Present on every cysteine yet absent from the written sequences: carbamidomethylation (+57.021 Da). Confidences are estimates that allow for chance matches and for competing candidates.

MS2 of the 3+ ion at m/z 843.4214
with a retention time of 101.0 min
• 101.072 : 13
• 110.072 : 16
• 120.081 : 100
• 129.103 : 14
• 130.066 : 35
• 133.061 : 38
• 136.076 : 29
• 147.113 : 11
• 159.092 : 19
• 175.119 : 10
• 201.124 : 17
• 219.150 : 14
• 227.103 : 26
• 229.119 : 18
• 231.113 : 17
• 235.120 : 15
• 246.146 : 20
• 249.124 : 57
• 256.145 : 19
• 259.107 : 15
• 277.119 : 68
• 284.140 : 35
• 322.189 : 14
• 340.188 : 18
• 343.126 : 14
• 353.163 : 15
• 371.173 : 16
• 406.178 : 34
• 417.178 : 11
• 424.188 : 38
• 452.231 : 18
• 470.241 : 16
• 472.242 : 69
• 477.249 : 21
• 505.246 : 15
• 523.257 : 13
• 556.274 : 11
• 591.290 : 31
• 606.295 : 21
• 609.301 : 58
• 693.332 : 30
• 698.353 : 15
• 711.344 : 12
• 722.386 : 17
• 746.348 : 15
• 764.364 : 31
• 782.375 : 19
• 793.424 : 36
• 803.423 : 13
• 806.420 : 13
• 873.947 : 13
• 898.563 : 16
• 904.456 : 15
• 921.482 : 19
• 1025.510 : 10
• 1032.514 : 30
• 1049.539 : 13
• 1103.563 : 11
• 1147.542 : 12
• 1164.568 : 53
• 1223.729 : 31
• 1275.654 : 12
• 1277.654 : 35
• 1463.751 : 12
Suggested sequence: EFFVTSAPWSVIDQQAIHPELN (confidence 0.99)
Elemental formula: C117H170N28O35
Mass error: +1.6 ppm
Explained intensity: 80%
Cleavages seen: 16 of 21
Source protein: C-terminal-binding protein 2 (CTBP2, P56545)
Protein positions: 360-381
Precursor neutral mass: 2527.242 Da
Peak labels:
F immonium	120.081
y4+	472.242
b2+	277.119
y5+	609.301
a2+	249.124
y10+	1164.568
y1+	133.061
b3+	424.188
y7+	793.424
y11+	1277.654
PW internal	284.140
b3-H2O+	406.178
b7-H2O+	764.364
y5-H2O+	591.290
b6-H2O+	693.332
y9-NH3+	1032.514
PE internal	227.103
b5-H2O+	606.295
IHPE internal	477.249
y2+	246.146
W immonium	159.092
PW-CO internal	256.145
y8+	921.482
b7+	782.375
PEL internal	340.188
y2-NH3+	229.119
y6+	722.386
VT internal	201.124
H immonium	110.072
PWS internal	371.173
PWSV internal	470.241
b4-H2O+	505.246
PWSVID internal	698.353
HP internal	235.120
b2-H2O+	259.107
y8-NH3+	904.456
PWS-H2O internal	353.163
AIH internal	322.189
b4+	523.257
y9+	1049.539
Q immonium	101.072
y15++	873.947
b6+	711.344
y13+	1463.751
y10-NH3+	1147.542

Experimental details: The biological source of the sample is Homo sapiens. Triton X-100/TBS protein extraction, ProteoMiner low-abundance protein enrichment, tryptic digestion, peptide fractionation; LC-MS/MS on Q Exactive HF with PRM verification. The sample: material: bladder tissue; method: LC-MS/MS, Q Exactive HF. Fragmentation used: HCD.